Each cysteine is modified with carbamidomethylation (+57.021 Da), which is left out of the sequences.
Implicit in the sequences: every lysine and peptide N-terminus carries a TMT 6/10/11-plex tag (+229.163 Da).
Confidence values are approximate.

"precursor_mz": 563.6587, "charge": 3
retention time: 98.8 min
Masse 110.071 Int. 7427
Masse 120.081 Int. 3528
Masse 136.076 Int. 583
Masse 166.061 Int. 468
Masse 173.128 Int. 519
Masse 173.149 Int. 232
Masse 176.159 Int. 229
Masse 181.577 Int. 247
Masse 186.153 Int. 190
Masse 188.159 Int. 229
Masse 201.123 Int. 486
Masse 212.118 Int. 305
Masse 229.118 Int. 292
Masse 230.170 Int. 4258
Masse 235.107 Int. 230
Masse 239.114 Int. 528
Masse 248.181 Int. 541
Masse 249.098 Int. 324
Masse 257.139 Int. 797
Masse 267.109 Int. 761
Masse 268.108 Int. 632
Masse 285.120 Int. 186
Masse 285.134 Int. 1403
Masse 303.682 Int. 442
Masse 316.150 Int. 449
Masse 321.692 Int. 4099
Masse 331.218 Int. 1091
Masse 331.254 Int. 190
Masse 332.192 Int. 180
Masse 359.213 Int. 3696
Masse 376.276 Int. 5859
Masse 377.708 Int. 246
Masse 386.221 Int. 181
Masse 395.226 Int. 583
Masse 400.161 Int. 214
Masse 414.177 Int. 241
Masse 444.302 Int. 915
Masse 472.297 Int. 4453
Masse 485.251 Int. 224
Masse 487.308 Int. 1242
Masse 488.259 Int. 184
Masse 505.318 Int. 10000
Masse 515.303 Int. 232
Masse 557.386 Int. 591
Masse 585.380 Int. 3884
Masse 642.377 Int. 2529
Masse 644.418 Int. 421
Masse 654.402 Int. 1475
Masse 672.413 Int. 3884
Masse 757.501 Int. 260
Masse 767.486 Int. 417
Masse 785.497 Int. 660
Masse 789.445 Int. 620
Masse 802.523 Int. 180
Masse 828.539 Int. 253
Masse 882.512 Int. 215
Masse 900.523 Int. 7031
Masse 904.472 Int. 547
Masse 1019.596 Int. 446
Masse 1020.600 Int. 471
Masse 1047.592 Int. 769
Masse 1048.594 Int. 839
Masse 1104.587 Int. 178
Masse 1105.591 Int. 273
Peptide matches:
#1 ELLSLDFHEK, probability 99%
Molecular formula: C72[13C]8H127N15[15N]2O22
Monoisotopic mass: 1687.9551 Da
Intensity explained: 92%
From protein: Prolyl 3-hydroxylase OGFOD1 (Ogfod1, Q3U0K8)
Ion assignments: y2 505.318 | Imm-H 110.071 | b6 900.523 | y1 376.276 | b2 472.297 | whole tag 230.170 | y3++ 321.692 | b3 585.380 | b4 672.413 | b1 359.213 | Imm-F 120.081 | y3 642.377 | b4-H2O 654.402 | int. FH 285.134 | y2-H2O 487.308 | a1 331.218 | a2 444.302 | b7 isotope 1048.594 | int. FH-CO 257.139 | b7 1047.592 | int. HE 267.109 | b5 785.497 | y4 789.445 | a3 557.386 | y4++ 395.226 | y5 904.472 | int. HE-CO 239.114 | int. LS-CO 173.128 | int. LS 201.123 | a7 isotope 1020.600 | int. SLD 316.150 | a7 1019.596 | a4 644.418 | b5-H2O 767.486 | int. HE-H2O 249.098 | int. LD 229.118 | a5 757.501 | int. FHE 414.177 | b6-H2O 882.512 | int. DFH 400.161 | y4-H2O++ 386.221 | y7 1104.587

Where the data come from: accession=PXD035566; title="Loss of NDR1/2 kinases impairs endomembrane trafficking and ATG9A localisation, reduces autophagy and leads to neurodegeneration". The sample under study is from Mus musculus. Sample conditions: strain: C57BL/6J background; material: hippocampus; time: postnatal day 20; extract: total proteome (phospho-enrichment flow-through), high-pH reversed-phase fraction; tmt mix: 5 control and 5 Ndr1/2 double knockout hippocampi; fraction: high-pH fraction 4. Proteolytic enzyme: trypsin. Fragment spectra were generated by HCD and measured on Orbitrap Eclipse.